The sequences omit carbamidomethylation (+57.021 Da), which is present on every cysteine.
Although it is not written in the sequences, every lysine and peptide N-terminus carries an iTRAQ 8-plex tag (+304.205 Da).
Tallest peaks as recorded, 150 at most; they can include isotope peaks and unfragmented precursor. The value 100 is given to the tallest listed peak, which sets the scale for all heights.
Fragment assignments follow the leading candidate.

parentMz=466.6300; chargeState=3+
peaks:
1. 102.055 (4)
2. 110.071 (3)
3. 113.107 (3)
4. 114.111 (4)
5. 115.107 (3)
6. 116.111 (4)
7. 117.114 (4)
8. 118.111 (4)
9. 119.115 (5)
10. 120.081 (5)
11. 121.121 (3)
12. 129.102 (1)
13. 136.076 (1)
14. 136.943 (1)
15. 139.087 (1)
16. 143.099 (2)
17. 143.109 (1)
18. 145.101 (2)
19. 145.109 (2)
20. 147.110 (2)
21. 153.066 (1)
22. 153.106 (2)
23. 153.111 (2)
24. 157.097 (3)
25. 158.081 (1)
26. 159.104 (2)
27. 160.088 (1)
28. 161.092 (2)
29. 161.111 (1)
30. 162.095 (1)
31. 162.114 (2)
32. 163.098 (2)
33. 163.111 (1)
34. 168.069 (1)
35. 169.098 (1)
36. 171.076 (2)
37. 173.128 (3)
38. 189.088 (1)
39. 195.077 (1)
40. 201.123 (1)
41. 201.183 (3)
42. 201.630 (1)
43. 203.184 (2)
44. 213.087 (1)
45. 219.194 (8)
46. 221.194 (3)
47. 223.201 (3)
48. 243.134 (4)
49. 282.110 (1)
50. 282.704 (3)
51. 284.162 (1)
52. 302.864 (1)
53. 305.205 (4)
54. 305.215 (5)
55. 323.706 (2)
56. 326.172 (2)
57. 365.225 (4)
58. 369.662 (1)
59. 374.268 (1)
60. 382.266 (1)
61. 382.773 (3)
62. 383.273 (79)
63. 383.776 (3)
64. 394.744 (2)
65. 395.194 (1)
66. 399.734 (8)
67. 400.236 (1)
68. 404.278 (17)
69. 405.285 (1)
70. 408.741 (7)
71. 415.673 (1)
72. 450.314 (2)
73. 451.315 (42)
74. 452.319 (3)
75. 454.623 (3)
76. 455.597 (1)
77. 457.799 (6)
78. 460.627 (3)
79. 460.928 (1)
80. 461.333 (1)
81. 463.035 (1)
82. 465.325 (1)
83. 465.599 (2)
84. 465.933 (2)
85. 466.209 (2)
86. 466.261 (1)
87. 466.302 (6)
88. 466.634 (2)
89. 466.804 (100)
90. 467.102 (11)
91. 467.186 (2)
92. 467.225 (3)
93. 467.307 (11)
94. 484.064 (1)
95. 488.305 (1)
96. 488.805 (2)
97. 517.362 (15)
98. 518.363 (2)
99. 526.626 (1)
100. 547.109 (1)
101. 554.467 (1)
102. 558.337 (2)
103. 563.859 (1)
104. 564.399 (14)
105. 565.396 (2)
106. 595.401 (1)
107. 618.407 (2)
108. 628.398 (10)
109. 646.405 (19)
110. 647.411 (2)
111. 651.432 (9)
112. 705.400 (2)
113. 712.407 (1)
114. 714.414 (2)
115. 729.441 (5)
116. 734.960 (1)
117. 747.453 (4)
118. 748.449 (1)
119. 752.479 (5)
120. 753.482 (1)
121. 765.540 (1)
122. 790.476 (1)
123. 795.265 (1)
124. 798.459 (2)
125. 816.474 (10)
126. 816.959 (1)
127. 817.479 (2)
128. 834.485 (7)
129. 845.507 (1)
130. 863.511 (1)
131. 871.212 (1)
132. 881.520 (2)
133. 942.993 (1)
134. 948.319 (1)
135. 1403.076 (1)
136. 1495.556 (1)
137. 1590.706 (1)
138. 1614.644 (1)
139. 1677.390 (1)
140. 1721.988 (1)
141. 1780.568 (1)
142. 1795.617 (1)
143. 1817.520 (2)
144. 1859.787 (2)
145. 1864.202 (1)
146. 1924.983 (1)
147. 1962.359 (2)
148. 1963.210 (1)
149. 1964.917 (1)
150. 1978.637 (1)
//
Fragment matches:
451.315: y1
564.399: y2
282.704: y2 2+
651.432: y3
752.479: y4
881.520: y5
404.278: b1
517.362: b2
646.405: b3
747.453: b4
834.485: b5
863.511: y5-H2O
488.805: y6-H2O 2+
628.398: b3-H2O
729.441: b4-H2O
816.474: b5-H2O
618.407: a3
460.627: parent-H2O 3+
466.634: parent 3+
161.092: internal TS-CO
171.076: internal TS-H2O
173.128: internal SL-CO
189.088: internal TS
201.123: internal SL
243.134: internal LE
102.055: E immonium
305.215: whole tag
113.107: reporter
114.111: reporter
115.107: reporter
116.111: reporter
117.114: reporter
118.111: reporter
119.115: reporter
121.121: reporter
405.285: b1 13C
452.319: y1 13C
518.363: b2 13C
565.396: y2 13C
647.411: b3 13C
748.449: b4 13C
753.482: y4 13C
817.479: b5-H2O 13C
Candidate sequences: {"VLETSLK": "almost certain, 99%"}
Modified residues: only the fixed ones
Formula: C49[13C]14H112N14[15N]2O18
Theoretical neutral mass: 1396.8751 Da
Error: -4.9 ppm
Neutral mass: 1396.868 Da
Order not shown by the fragments: none

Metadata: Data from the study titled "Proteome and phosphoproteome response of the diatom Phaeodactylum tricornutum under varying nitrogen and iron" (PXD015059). The biological source of the sample is Phaeodactylum tricornutum. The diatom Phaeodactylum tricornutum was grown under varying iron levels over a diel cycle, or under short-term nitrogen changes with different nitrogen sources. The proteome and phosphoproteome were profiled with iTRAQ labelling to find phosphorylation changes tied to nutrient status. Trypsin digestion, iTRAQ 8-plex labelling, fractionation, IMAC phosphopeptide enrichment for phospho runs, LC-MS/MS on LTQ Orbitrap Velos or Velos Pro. Recorded for this sample: material: cells; fraction: fraction 2. For these measurements the instrument was LTQ Orbitrap Velos.